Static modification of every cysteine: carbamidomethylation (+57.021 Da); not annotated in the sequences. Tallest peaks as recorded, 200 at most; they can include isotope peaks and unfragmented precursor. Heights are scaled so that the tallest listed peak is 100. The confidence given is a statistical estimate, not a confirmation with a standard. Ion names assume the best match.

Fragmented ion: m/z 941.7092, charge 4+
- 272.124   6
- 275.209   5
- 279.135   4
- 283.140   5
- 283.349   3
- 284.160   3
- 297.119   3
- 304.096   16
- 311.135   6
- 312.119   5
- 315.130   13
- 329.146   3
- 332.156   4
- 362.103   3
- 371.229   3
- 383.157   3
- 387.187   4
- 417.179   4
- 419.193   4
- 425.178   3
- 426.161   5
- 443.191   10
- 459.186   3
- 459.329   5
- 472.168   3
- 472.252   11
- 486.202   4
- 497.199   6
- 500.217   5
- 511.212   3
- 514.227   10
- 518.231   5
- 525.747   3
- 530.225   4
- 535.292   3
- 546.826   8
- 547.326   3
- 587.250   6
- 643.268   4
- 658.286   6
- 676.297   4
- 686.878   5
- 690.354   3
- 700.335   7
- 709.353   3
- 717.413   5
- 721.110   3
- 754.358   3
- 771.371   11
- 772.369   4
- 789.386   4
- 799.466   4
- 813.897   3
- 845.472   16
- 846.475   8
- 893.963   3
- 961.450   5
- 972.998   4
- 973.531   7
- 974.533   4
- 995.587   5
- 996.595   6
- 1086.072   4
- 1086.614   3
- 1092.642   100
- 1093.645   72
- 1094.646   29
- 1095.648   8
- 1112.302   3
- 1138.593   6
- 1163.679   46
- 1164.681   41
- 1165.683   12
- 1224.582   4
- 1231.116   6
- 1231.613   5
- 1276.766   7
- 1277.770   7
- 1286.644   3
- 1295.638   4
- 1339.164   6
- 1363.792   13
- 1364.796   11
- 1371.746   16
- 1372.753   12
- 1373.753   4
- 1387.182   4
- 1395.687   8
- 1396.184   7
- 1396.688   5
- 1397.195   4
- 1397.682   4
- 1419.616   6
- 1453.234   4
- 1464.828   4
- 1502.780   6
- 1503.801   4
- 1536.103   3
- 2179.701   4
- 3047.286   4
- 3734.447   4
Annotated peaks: y2 = 275.209, y4 = 459.329, y6 = 717.413, y8 = 845.472, y9 = 973.531, y10 = 1086.614, y13 = 1371.746, y14 = 1502.780, y22++ = 1231.116, y25++ = 1395.687, b3 = 315.130, b4 = 443.191, b5 = 514.227, b6 = 643.268, y10-NH3++ = 535.292, y23-NH3++ = 1286.644, y25-NH3++ = 1387.182, b3-H2O = 297.119, b4-H2O = 425.178, b4-NH3 = 426.161, b5-NH3 = 497.199, int AEA = 272.124, int QAE-H2O = 311.135, int QAE = 329.146, int AEAF = 419.193, int NSQE = 459.186, y8 M+1 = 846.475, y9 M+1 = 974.533, y22++ M+1 = 1231.613, y13 M+1 = 1372.753, y13 M+2 = 1373.753, y25++ M+1 = 1396.184, y25++ M+2 = 1396.688, y25++ M+3 = 1397.195
Best candidate: DAQQAEAFLNSQEYVLSHTEMPTSLQGAEEAIKK - 90%
Modified residues: none
Molecular formula: C162H255N43O58S
Theoretical neutral mass: 3762.8047 Da
Cleavages seen: 14 of 33
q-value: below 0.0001
Protein: Spectrin beta chain (sptbn2, A0A8C4DBY1)
Taxon: Dicentrarchus labrax
Observed mass: 3762.808 Da
Probably co-isolated: MGDLTSIAPPVTLLPEAR (2+, m/z 941.01): b3 = 304.096, b4 = 417.179, y4 = 472.252, b5 = 518.231, b8 = 789.386, y7 = 799.466, y9 = 995.587, y10 = 1092.642, y11 = 1163.679, y12 = 1276.766, y13 = 1363.792

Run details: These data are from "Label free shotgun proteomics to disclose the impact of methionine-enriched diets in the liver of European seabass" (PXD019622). Source organism: Dicentrarchus labrax. The sample: material: liver; time: 85 days of feeding. Proteins were subjected to digestion with trypsin. Instrument used: Q Exactive.